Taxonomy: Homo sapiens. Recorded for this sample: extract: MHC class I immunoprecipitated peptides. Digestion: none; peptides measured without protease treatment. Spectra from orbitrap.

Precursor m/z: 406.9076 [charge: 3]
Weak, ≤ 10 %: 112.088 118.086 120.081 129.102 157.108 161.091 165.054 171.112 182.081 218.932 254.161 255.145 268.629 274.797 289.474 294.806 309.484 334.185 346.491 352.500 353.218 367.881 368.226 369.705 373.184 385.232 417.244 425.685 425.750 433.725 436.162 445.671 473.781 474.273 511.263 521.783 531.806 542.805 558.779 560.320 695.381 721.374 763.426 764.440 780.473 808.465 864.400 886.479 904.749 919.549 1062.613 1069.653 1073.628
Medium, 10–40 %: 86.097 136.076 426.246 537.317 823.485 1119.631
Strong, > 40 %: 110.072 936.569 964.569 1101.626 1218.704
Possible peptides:
#1 RPGAERAIIHV (high, 99%)
PTMs: none; Theoretical neutral mass: 1217.6993 Da; Backbone bonds with an ion: 8 of 10; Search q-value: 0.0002; Order not shown by the fragments: G3-E5
What each peak is:
  86.097 immonium L/I
  110.072 immonium H
  112.088 immonium R-NH3
  118.086 y1
  254.161 b2
  255.145 y2
  334.185 b6++
  368.226 y3
  369.705 b7++
  417.244 b8-H2O++
  426.246 b8++
  473.781 b9-H2O++
  474.273 b9-NH3++
  511.263 b5
  531.806 y10++
  542.805 b10-NH3++
  721.374 b7-NH3
  936.569 a9
  964.569 b9
  1062.613 y10
  1073.628 a10
  1101.626 b10
  1218.704 prec